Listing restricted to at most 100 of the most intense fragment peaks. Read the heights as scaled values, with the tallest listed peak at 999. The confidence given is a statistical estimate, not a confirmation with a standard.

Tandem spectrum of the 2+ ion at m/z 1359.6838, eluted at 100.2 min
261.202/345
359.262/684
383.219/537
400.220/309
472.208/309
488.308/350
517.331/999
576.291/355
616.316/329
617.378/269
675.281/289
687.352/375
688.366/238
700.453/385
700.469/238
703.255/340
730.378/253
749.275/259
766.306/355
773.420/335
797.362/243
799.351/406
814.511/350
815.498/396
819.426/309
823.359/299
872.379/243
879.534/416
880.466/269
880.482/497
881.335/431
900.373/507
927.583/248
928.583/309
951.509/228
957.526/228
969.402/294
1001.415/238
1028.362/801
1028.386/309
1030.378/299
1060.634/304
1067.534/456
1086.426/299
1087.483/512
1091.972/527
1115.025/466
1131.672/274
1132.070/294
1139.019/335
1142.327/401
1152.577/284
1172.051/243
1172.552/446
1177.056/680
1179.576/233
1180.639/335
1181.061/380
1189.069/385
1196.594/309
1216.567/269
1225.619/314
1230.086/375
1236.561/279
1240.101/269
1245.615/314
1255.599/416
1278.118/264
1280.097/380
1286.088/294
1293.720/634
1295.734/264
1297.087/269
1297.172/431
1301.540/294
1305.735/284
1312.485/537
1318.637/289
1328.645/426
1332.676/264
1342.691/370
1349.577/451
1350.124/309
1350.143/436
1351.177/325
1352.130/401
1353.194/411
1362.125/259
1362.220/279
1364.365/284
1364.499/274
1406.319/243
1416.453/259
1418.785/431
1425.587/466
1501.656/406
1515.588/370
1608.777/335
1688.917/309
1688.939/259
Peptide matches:
#1 GASIAHC[Trioxidation]PNSNLSLSSGFLNVLEVLK [0.35]
Precursor neutral mass: 2717.353 Da
Assignments:
| m/z | ion |
|---|---|
| 359.262 | y3 |
| 400.220 | b5 |
| 488.308 | y4 |
| 700.453 | y6 |
| 814.511 | y7 |
| 927.583 | y8 |
| 1131.672 | y10 |
| 1172.051 | b23-NH3++ |
| 1172.552 | b23-NH3++ M+1 |
| 1230.086 | b24++ |
| 1278.118 | b25-NH3++ |
| 1305.735 | y12 |
| 1351.177 | p-NH3++ |

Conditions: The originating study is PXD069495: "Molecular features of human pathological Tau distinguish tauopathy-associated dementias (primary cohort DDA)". Derived from Homo sapiens. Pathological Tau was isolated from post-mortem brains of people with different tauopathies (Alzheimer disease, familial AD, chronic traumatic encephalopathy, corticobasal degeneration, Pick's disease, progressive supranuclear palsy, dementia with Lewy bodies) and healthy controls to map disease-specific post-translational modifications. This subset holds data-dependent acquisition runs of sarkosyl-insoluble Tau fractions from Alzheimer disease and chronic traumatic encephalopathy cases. Recorded for this sample: material: cerebral cortex; clinical group: chronic traumatic encephalopathy; extract: sarkosyl-insoluble fraction. Proteins were cut into peptides with trypsin. MS used: timsTOF Pro.